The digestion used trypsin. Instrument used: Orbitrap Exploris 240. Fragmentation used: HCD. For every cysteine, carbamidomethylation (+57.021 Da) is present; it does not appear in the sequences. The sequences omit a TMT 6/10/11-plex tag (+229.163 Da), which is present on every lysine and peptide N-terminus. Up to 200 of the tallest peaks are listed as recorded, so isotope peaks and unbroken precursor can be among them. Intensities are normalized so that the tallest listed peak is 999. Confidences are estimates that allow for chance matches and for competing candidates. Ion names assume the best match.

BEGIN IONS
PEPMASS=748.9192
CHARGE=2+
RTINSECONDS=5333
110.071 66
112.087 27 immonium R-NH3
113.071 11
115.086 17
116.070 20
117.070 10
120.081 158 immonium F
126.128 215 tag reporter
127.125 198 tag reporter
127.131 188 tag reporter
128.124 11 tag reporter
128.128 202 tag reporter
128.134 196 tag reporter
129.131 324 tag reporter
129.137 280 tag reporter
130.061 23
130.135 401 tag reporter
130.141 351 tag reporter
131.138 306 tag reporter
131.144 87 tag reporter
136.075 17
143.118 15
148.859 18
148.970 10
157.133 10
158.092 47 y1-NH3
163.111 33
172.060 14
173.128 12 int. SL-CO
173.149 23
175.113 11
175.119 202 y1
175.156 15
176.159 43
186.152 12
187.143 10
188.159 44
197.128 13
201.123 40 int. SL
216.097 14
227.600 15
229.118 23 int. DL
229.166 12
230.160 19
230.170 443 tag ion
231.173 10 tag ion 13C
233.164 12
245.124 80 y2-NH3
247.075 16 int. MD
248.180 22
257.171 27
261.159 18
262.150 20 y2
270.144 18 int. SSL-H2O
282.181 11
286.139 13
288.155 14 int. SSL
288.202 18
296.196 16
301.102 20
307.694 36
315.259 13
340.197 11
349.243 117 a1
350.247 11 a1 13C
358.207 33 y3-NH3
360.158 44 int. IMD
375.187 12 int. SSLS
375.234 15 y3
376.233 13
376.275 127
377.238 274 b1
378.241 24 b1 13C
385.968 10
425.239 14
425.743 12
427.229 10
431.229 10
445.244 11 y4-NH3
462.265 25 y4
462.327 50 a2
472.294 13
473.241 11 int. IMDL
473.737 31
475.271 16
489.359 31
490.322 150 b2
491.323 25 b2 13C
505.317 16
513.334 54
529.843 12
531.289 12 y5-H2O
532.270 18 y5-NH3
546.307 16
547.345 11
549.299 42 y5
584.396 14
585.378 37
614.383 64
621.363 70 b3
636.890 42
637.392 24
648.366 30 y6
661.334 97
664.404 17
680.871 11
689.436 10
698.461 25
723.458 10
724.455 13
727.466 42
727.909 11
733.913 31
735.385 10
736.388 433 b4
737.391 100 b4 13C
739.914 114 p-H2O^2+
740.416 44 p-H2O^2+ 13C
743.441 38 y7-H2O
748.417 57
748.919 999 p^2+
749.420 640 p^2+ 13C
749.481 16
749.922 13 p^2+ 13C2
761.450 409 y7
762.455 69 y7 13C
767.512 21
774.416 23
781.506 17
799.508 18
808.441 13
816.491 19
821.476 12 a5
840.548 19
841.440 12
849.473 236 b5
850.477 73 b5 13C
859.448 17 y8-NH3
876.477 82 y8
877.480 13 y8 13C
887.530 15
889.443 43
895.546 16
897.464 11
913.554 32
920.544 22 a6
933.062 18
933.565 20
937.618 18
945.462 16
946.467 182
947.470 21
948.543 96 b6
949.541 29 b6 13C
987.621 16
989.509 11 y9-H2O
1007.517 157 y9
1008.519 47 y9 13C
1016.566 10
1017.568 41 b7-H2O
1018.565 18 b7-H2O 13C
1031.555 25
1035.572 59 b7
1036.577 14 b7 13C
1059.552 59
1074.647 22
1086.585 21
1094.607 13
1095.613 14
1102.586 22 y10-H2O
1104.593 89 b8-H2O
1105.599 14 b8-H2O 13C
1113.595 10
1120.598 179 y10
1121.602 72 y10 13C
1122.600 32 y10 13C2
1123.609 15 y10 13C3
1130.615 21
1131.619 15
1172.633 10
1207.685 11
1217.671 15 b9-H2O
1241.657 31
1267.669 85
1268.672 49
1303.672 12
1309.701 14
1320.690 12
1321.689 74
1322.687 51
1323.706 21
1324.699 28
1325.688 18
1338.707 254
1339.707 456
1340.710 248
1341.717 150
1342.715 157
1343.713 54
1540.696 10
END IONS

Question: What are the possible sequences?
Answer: FIMDLVSSLSR
Match confidence: secure, 99%
Runners-up: none close

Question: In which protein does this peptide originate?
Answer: Neprilysin (Mme, Q61391), residues 375 to 385.

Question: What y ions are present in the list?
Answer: y1, y2, y3, y4, y5, y6, y7, y8, y9 and y10.